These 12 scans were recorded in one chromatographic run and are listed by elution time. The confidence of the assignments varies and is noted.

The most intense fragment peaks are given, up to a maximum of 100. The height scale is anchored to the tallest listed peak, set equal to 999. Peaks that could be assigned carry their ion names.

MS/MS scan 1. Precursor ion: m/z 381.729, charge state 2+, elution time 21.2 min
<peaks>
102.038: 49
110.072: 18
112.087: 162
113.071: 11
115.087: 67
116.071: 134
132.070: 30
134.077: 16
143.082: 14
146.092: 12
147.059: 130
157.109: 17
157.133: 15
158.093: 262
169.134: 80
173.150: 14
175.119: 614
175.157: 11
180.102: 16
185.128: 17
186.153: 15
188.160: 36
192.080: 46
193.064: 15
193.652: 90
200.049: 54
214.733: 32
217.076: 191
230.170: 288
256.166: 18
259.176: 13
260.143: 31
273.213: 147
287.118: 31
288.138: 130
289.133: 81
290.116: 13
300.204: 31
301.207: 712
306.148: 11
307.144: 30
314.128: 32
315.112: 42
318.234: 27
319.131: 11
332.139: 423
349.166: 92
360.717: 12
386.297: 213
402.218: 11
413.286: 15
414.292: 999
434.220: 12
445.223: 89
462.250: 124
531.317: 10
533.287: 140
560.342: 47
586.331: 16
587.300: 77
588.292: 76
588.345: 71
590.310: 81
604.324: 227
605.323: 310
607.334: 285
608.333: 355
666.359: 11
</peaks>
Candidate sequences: no reliable match

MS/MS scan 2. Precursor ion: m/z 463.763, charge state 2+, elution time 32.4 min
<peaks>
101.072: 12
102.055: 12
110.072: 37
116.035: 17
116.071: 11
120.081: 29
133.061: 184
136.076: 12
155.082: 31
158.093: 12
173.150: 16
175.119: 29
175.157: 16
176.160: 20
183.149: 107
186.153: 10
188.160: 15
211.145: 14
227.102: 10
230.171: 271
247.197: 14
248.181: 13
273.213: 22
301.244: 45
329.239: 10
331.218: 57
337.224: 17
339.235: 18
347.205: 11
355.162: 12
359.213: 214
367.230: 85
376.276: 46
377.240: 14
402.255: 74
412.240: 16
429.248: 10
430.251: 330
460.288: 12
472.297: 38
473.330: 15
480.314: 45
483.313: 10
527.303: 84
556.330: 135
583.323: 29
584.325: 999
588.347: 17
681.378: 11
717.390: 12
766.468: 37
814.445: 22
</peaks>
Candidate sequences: no reliable match

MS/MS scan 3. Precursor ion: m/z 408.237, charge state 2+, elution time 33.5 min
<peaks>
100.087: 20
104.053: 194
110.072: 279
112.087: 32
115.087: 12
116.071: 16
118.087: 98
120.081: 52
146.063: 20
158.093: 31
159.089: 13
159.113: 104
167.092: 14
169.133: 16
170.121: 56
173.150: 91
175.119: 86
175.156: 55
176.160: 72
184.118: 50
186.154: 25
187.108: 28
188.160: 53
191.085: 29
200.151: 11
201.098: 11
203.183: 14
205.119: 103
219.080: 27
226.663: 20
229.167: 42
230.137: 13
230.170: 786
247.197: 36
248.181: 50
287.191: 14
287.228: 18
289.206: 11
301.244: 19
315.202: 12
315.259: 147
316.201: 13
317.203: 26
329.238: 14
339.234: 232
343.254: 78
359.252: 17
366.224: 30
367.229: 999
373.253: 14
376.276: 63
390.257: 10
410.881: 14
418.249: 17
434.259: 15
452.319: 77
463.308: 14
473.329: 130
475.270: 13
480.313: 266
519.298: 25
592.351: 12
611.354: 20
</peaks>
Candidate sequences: not identified

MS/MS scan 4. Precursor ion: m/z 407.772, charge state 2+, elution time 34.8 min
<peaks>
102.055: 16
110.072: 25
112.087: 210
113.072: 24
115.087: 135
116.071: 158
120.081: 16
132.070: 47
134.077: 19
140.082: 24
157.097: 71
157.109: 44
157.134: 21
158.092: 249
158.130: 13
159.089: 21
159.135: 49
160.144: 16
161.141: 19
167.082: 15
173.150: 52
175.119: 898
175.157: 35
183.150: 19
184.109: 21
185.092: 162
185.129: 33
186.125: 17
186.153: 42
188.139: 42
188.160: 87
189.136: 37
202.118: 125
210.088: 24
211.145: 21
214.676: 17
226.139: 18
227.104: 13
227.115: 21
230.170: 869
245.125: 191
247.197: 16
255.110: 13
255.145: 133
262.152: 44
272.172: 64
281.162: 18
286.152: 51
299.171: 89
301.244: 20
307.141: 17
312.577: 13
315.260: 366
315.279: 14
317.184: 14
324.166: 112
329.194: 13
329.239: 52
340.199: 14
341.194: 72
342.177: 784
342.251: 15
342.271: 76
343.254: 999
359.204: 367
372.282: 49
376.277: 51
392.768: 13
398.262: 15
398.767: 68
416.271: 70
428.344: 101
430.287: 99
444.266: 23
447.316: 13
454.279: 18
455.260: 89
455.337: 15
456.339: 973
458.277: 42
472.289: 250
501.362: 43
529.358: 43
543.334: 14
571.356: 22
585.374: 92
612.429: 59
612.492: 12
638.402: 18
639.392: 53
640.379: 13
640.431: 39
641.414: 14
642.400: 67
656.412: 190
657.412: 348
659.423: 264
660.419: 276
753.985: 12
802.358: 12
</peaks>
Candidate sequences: no confident match

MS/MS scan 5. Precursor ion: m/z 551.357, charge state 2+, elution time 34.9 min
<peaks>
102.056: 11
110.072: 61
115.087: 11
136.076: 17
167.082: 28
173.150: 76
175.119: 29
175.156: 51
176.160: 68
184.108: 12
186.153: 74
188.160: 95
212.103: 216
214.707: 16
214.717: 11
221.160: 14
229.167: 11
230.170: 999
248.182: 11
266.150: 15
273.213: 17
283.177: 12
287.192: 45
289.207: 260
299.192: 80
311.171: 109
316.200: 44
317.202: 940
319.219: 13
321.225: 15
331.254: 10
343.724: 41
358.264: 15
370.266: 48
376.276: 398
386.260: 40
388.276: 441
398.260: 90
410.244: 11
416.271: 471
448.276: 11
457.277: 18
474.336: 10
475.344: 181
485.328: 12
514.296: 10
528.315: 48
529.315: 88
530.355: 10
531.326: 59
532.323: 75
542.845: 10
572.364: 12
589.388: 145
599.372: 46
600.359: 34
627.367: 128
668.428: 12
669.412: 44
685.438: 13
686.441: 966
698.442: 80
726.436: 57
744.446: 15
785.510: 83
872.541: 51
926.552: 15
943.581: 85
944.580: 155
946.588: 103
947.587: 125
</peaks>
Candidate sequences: no confident match

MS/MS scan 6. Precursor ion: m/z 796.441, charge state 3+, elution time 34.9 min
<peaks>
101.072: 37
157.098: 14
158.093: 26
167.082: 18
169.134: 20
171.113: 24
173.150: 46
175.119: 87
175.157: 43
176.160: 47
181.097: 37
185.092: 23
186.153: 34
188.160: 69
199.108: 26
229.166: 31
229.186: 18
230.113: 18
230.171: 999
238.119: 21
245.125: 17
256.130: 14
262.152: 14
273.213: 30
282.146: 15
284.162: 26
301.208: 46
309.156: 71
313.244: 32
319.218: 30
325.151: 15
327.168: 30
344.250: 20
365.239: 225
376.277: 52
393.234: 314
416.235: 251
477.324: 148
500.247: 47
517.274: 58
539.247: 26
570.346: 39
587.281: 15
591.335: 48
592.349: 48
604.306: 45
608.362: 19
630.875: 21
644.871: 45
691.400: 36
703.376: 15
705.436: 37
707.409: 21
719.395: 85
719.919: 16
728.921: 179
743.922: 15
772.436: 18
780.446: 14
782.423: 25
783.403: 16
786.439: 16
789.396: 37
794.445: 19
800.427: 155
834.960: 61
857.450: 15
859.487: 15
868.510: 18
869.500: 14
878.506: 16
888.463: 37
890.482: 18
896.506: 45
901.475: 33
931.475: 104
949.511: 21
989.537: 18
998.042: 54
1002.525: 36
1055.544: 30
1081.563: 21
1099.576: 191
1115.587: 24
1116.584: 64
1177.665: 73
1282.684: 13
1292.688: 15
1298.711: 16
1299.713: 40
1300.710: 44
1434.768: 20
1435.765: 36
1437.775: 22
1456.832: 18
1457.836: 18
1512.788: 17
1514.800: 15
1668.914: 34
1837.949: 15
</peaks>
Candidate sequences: unassigned
Seems to contain ions of: (+229.16)-ADGSTQVIDTK(+229.16)/2 at m/z 796.95, with 376.277 = y1 | 416.235 = b2 | 477.324 = y2 | 592.349 = y3 | 705.436 = y4 | 789.396 = b6 | 888.463 = b7 | 1177.665 = y9 | 1292.688 = y10

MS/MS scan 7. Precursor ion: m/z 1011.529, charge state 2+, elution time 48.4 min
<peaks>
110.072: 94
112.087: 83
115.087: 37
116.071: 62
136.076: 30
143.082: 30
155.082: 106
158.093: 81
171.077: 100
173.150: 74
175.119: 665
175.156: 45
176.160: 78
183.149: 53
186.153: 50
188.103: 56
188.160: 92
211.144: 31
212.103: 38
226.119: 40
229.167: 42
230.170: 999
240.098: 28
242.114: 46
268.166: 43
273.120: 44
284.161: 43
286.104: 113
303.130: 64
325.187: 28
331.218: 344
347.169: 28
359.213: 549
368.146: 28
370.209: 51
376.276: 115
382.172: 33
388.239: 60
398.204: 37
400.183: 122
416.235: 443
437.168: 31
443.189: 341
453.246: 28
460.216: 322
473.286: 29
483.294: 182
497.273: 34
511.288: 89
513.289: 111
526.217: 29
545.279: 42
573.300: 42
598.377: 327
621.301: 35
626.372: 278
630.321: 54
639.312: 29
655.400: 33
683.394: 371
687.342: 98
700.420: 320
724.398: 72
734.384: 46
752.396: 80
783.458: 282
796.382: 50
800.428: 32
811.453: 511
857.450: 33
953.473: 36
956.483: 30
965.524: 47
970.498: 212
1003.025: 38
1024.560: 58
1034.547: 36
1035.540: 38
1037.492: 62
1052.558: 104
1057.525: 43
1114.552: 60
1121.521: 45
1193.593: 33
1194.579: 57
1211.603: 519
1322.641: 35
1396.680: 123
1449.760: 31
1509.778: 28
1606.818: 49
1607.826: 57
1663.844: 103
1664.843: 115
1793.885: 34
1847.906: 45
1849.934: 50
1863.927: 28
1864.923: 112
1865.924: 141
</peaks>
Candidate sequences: no confident match

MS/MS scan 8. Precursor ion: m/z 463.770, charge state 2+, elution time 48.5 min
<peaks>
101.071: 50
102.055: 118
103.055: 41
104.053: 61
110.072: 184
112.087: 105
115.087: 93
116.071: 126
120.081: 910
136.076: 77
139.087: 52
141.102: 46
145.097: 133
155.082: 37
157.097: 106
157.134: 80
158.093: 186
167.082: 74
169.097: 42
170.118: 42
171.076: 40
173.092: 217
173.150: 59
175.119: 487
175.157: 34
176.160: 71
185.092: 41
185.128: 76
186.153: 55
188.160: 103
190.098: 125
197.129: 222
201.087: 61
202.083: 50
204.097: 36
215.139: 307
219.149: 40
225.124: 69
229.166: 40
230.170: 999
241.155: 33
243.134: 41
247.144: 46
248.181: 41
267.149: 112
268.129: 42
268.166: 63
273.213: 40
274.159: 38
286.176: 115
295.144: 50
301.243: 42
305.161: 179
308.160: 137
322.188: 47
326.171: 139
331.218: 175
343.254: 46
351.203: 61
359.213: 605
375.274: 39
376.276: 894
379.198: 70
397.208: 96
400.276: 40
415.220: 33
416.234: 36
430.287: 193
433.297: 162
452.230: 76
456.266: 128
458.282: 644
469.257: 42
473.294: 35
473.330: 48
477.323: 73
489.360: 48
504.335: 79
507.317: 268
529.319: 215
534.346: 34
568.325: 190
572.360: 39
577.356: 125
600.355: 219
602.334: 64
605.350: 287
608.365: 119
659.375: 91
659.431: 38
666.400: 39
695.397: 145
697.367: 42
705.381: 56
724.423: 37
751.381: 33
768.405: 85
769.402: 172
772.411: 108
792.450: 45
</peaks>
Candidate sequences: no reliable match

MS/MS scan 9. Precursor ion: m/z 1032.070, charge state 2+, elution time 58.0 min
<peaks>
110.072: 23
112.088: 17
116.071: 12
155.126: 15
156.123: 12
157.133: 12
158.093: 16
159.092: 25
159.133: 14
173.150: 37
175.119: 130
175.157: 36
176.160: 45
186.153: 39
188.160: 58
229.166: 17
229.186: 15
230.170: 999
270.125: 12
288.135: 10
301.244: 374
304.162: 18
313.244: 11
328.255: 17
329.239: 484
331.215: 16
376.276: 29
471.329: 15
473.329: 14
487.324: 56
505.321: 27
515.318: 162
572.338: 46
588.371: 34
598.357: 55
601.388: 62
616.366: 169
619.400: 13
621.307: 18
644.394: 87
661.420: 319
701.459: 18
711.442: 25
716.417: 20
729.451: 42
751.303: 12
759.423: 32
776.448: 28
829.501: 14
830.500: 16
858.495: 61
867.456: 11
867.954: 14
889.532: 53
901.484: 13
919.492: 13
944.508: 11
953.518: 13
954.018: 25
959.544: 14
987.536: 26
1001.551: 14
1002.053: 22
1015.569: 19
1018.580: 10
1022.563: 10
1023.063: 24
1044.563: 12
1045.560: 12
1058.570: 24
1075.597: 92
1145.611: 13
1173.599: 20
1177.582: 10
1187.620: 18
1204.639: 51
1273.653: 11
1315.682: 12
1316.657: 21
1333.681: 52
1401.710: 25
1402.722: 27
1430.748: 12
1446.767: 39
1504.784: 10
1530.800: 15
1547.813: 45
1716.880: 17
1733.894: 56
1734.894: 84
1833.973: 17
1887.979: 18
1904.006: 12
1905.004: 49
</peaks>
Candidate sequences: no reliable match

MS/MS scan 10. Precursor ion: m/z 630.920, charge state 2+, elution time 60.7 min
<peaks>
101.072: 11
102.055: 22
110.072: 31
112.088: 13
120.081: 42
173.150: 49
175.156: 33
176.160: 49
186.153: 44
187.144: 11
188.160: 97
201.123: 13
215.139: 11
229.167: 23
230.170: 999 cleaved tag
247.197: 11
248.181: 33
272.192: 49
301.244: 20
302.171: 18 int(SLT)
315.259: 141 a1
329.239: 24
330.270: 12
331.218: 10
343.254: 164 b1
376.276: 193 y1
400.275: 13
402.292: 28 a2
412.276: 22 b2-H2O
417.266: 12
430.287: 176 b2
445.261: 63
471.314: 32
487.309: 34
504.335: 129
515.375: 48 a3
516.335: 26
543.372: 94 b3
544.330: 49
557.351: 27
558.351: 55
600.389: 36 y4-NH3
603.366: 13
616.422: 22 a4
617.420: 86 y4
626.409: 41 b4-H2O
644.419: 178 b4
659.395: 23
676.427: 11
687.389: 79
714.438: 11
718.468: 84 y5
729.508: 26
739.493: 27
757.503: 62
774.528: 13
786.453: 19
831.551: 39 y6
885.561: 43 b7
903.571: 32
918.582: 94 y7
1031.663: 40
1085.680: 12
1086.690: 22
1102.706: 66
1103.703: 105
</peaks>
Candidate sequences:
* (+229.16)-ISLTVAAK(+229.16) - 75%

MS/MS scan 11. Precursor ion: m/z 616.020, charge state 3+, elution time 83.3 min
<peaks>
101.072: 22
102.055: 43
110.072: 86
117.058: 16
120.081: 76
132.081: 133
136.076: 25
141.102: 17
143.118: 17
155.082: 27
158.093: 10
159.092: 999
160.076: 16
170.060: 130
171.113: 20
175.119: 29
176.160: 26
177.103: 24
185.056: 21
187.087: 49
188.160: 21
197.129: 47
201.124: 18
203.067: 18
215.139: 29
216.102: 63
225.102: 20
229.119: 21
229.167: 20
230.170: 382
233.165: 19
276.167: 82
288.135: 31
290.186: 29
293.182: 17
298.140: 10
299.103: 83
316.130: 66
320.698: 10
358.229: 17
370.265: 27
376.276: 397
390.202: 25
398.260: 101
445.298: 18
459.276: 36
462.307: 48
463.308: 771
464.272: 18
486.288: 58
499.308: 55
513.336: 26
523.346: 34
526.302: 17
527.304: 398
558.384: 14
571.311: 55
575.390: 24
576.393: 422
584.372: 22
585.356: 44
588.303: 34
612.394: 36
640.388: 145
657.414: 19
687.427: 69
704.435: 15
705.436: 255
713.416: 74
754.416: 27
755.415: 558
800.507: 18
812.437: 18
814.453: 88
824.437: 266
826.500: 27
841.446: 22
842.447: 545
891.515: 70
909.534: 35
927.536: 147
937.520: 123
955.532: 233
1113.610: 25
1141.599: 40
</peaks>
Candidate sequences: no peptide assigned

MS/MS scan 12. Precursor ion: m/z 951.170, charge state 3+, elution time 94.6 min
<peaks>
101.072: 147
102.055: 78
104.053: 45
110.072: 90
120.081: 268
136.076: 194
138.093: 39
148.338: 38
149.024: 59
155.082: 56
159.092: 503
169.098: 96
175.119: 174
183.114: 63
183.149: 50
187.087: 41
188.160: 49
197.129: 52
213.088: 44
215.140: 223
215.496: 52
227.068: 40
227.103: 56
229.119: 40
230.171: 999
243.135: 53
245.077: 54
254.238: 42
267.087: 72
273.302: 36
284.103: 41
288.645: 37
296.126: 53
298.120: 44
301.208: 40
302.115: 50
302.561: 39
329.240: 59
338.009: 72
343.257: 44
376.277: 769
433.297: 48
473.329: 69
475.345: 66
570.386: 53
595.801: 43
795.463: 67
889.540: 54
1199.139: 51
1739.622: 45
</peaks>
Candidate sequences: unassigned

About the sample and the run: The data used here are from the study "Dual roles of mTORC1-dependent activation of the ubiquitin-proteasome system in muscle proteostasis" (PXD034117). The sample material stems from Mus musculus. Sample conditions: material: skeletal muscle. The proteins were cleaved with trypsin. Data were collected on Q Exactive HF.